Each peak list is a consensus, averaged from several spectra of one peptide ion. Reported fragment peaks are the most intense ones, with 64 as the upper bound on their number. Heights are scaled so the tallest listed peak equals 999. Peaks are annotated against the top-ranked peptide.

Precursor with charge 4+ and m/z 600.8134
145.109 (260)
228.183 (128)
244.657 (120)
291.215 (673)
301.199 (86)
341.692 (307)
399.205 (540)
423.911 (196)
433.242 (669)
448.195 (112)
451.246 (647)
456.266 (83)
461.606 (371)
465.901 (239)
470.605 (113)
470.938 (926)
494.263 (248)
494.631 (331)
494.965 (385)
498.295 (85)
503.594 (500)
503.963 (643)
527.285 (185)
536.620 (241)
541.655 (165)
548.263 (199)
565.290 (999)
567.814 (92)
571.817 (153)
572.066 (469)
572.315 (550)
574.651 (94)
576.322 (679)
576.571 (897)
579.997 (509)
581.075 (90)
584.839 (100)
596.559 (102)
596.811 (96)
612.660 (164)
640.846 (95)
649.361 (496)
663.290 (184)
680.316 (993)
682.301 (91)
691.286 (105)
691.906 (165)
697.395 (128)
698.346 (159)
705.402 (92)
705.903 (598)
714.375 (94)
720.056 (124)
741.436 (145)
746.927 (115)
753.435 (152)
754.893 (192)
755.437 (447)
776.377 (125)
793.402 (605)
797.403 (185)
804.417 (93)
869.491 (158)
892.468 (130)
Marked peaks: whole tag 145.11 | y1 291.22 | b5-H3PO4 2+ 341.69 | b6-H3PO4 2+ 399.21 | y2-H2O 433.24 | b6 2+ 448.20 | y2 451.25 | b9 3+ 465.90 | b3-H3PO4 498.30 | b10 3+ 503.59 | b11 3+ 536.62 | y3-NH3 548.26 | y3 565.29 | prec-H3PO4 4+ 576.32 | prec-H3PO4 4+ isotope 576.57 | b8-H3PO4 2+ 584.84 | prec-NH3 4+ 596.56 | prec-NH3 4+ isotope 596.81 | b13 3+ 612.66 | b9-H3PO4 2+ 649.36 | y4-NH3 663.29 | y4 680.32 | b9 2+ 698.35 | b10-H3PO4 2+ 705.90 | y10 2+ 753.44 | b10 2+ 754.89 | b11-H3PO4 2+ 755.44 | y5-NH3 776.38 | y5 793.40 | b6-H3PO4 797.40 | b11 2+ 804.42 | b13-H3PO4 2+ 869.49 | y6 892.47
Putative peptide: (+144.10)-NRT(+79.97)PSDVK(+144.10)ELVLDNC(+57.02)K(+144.10) 0.80; (+144.10)-NRTPS(+79.97)DVK(+144.10)ELVLDNC(+57.02)K(+144.10) 0.20
The doubt is over which residue is modified.
Protein: Acidic leucine-rich nuclear phosphoprotein 32 family member A (Anp32a, O35381)
Location: 13-28

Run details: The sample was prepared from Mus musculus. Tandem mass spectra were obtained by HCD.